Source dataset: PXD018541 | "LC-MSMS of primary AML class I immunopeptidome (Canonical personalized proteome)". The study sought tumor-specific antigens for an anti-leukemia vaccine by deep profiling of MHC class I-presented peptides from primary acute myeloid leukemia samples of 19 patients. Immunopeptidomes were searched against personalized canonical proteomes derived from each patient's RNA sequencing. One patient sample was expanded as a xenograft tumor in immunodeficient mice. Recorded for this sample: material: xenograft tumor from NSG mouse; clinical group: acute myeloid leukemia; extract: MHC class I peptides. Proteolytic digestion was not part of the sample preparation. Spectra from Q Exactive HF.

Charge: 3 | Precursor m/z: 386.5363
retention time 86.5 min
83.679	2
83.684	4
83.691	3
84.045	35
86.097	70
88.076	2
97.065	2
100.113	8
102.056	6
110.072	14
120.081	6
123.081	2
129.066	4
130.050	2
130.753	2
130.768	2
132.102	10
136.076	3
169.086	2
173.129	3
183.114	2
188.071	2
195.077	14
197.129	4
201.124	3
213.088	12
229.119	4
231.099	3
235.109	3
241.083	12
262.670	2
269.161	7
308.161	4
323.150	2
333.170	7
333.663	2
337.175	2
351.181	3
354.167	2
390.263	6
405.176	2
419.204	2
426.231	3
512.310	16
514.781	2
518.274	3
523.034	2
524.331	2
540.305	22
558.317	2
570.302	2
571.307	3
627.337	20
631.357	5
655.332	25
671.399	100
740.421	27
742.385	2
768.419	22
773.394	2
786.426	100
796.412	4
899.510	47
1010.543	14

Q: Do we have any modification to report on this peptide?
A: No, none.

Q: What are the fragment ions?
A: 132.10 y1 +I; 269.16 y2 +H; 524.33 y4 +RV; 262.67 y4²⁺; 671.40 y5 +F; 786.43 y6 +D; 899.51 y7 +L; 514.78 y8²⁺ +E; 768.42 y6-H2O; 1010.54 y8-H2O; 241.08 b2-H2O; 354.17 b3-H2O; 102.06 a1; 231.10 a2; 201.12 internal-LD-CO; 229.12 internal-LD; 419.20 internal-DFR; 518.27 internal-DFRV; 540.31 internal-FRVH; 84.05 Imm-E-H2O; 86.10 Imm-L/I; 110.07 Imm-H; 120.08 Imm-F

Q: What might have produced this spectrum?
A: EELDFRVHI - 99%

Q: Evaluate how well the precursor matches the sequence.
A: The calculated m/z comes out at 386.5365, for an error of -0.5 ppm.

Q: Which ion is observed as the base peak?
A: m/z 671.399 corresponds to y5, i.e. the last 5 residues (FRVHI), charge 1+.

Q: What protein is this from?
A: Protein diaphanous homolog 1 (DIAPH1, O60610), residues 326 to 334.

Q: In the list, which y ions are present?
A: y1, y2, y4, y5, y6, y7 and y8.